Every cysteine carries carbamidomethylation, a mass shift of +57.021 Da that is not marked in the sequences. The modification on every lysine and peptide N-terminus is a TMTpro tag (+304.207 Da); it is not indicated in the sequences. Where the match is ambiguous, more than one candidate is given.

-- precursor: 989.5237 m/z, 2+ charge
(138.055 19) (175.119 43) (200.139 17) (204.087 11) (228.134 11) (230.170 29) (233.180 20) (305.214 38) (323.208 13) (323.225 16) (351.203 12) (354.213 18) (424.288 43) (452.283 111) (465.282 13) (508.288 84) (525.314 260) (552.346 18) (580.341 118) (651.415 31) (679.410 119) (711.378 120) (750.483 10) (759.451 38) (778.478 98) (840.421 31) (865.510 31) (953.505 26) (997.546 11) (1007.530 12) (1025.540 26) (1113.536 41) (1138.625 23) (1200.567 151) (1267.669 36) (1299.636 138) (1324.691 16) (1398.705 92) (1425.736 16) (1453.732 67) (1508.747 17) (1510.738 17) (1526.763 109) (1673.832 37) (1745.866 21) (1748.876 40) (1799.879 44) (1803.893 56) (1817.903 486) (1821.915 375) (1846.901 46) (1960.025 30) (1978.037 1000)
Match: FQVVSCIEGEPGPVR - 99%
Mods: only the fixed ones | Bonds covered: 11 of 14 | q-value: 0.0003 | Taxon: Rattus norvegicus | Order not fixed by the main ion series: P11-V14
Interpreted peaks: 175.119 (y1), 200.139 (internal QV-CO), 228.134 (internal QV), 305.214 (whole tag), 351.203 (internal PGPV), 354.213 (y3-NH3), 424.288 (a1), 452.283 (b1), 508.288 (y5-NH3), 525.314 (y5), 552.346 (a2), 580.341 (b2), 651.415 (a3), 679.410 (b3), 711.378 (y7), 750.483 (a4), 778.478 (b4), 840.421 (y8), 865.510 (b5), 953.505 (y9), 997.546 (a6), 1007.530 (b6-H2O), 1025.540 (b6), 1113.536 (y10), 1138.625 (b7), 1200.567 (y11), 1267.669 (b8), 1299.636 (y12), 1324.691 (b9), 1398.705 (y13), 1425.736 (a10), 1453.732 (b10), 1508.747 (y14-H2O), 1526.763 (y14), 1978.037 (parent)

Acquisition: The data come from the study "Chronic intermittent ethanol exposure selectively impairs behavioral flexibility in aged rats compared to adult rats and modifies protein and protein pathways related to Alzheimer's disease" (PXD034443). Sample: Rattus norvegicus. Conditions of this sample: material: hippocampus; time: aged (70 weeks old at start); tmt mix: ethanol gavage and water gavage rats; fraction: 2. The protease here was trypsin. The measurements were made on Q Exactive HF.